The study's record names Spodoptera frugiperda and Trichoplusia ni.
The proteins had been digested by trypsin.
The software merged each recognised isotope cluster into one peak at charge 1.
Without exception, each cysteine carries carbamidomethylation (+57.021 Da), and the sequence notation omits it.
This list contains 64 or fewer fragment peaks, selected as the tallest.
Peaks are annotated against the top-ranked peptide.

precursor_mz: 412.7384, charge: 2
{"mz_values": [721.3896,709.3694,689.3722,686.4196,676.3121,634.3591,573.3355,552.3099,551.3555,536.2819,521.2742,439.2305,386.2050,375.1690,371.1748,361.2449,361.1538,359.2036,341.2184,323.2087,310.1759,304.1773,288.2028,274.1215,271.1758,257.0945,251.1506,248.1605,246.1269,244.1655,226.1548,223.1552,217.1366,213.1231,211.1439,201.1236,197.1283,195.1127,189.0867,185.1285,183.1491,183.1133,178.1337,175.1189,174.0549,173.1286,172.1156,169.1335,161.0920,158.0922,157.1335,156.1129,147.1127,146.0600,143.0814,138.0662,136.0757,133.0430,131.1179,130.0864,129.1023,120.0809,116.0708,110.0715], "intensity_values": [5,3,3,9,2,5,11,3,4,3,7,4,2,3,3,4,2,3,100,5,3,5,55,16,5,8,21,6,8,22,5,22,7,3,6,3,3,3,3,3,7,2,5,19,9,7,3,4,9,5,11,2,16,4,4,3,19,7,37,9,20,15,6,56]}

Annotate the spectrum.
y1+ 147.1127; y2+ 244.1655; y3+ 341.2184; y5+ 551.3555; b2+ 274.1215; b3+ 371.1748; y1-H2O+ 129.1023; y1-NH3+ 130.0864; y2-H2O+ 226.1548; y3-H2O+ 323.2087; a2+ 246.1269; immonium C(cam) 133.0430

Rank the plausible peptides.
LCPIPPK
Conf.: 90%

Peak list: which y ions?
y1, y2, y3 and y5.

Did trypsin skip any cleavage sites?
No missed cleavages.

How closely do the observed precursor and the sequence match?
The error is -0.4 ppm relative to the theoretical m/z of 412.7386.

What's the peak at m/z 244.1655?
Ion: y2+. m/z: 244.1655. Corresponds to the last 2 residues (PK), charge 1+.